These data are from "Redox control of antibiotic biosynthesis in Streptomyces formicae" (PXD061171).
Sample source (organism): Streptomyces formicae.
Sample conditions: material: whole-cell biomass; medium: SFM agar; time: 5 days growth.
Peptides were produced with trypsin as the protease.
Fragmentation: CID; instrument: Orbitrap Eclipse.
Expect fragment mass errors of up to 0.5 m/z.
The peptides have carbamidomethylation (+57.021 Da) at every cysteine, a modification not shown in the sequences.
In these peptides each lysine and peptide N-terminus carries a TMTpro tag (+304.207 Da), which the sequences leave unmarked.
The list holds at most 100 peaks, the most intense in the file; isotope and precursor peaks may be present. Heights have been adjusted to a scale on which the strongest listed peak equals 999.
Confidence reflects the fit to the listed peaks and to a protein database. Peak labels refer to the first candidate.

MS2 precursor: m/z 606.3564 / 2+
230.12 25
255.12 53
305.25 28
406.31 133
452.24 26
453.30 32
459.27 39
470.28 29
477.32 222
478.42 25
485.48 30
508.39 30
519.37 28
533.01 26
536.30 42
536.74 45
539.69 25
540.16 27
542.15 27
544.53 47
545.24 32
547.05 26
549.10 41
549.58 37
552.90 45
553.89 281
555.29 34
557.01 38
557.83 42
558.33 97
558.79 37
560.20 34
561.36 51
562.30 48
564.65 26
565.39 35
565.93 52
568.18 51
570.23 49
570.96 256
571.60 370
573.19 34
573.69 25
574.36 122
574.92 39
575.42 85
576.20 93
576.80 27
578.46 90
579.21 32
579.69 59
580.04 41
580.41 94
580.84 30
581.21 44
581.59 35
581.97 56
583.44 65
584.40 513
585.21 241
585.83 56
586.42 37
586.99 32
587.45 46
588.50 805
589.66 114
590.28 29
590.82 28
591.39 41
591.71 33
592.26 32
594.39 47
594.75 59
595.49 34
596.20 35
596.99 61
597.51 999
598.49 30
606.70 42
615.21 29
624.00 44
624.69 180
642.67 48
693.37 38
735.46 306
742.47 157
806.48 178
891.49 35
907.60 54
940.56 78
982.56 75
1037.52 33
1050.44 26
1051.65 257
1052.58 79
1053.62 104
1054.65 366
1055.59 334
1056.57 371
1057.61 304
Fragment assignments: 406.31 (b1), 452.24 (y4-H2O), 453.30 (y4-NH3), 459.27 (b2-H2O), 470.28 (y4), 477.32 (b2), 478.42 (b2 isotope), 574.36 (b3), 597.51 (precursor-H2O^2+), 735.46 (y7), 742.47 (b5), 806.48 (y8), 940.56 (b7)
Assignment: TAPPAPTPR (prob. 99%)
Modified residues: only the fixed ones
Elemental formula: C48[13C]7H91N13[15N]2O15
Monoisotopic mass: 1210.6995 Da
Precursor mass error: -1.0 ppm
Intensity explained: 23%
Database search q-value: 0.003
Protein's organism: Streptomyces formicae
Stretches of unproven order: P4-A5, P6-T7, P8-R9